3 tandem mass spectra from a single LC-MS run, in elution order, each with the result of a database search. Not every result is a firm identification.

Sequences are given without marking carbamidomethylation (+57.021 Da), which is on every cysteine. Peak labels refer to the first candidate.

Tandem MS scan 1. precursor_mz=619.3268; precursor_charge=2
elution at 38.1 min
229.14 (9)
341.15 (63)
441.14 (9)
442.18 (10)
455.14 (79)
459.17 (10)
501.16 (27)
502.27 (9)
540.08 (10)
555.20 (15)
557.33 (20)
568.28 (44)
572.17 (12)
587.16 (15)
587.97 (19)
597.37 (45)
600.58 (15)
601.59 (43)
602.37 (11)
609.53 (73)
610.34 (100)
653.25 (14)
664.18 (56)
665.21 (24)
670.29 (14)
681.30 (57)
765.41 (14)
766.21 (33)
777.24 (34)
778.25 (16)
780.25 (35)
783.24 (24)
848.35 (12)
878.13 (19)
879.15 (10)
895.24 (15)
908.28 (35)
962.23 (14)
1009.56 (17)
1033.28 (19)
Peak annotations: 229.14 b2, 341.15 y2, 441.14 b4-NH3, 455.14 y3, 540.08 b5-NH3, 557.33 b5, 568.28 y4, 610.34 parent-H2O^2, 653.25 b6-NH3, 670.29 b6, 681.30 y5, 765.41 b7-H2O, 780.25 y6, 783.24 b7, 908.28 y7, 1009.56 y8
Peptide: NNTQVLINCR(+6.02) 99%
Mods: a heavy SILAC label on R10
From protein: Small nuclear ribonucleoprotein Sm D2 (Snrpd2, P62317)

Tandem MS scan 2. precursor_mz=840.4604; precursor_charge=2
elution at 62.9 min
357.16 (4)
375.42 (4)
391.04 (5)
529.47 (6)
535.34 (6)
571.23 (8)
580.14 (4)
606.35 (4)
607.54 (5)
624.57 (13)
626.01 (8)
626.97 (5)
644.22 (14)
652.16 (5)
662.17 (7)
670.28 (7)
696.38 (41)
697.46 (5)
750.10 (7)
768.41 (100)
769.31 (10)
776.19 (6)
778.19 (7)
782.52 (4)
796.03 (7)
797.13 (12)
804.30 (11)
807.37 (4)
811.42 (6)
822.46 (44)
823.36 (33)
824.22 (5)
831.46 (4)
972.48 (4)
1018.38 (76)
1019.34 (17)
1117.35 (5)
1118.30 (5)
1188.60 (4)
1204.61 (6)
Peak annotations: 357.16 b3-H2O, 535.34 a5, 644.22 b6-H2O, 662.17 b6, 831.46 parent-H2O^2, 1018.38 y9, 1019.34 y9 13C, 1204.61 y11
Peptide: CTLTSVPQTQALLNK(+6.02) 55%; alternatively something else 45%

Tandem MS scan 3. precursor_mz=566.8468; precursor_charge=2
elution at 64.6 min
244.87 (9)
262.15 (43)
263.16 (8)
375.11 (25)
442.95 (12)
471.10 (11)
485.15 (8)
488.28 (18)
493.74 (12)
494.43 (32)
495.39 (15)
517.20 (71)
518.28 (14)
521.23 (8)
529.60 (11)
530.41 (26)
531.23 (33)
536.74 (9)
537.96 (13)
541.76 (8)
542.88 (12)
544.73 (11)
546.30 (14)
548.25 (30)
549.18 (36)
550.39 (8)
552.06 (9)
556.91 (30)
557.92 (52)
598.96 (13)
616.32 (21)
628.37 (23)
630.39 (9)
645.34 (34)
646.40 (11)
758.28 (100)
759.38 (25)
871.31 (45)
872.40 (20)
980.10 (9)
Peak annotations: 262.15 b2, 375.11 b3, 471.10 b4-NH3, 488.28 b4, 517.20 y5, 518.28 y5 13C, 557.92 parent-H2O^2, 616.32 b5, 628.37 y6-NH3, 645.34 y6, 646.40 y6 13C, 758.28 y7, 759.38 y7 13C, 871.31 y8, 872.40 y8 13C
Peptide: FNIIQPGPIK(+6.02) 99%
Mods: a heavy SILAC label on K10
From protein: 2,4-dienoyl-CoA reductase [(3E)-enoyl-CoA-producing], mitochondrial (Decr1, Q9CQ62)

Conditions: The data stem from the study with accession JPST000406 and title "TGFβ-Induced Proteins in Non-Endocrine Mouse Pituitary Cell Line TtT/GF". Sample species: Mus musculus. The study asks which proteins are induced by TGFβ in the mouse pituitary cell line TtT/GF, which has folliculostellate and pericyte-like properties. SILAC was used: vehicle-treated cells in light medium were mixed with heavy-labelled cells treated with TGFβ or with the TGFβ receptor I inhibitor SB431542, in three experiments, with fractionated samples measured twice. Conditions of this sample: strain: TtT/GF; material: cultured cells; silac mix: vehicle (light) and SB431542 TGFβ receptor I inhibitor (heavy); fraction: fraction 20. Enzyme: trypsin. Analysis was carried out on LTQ Orbitrap. Fragments were measured at unit resolution, so match them within 0.5 m/z.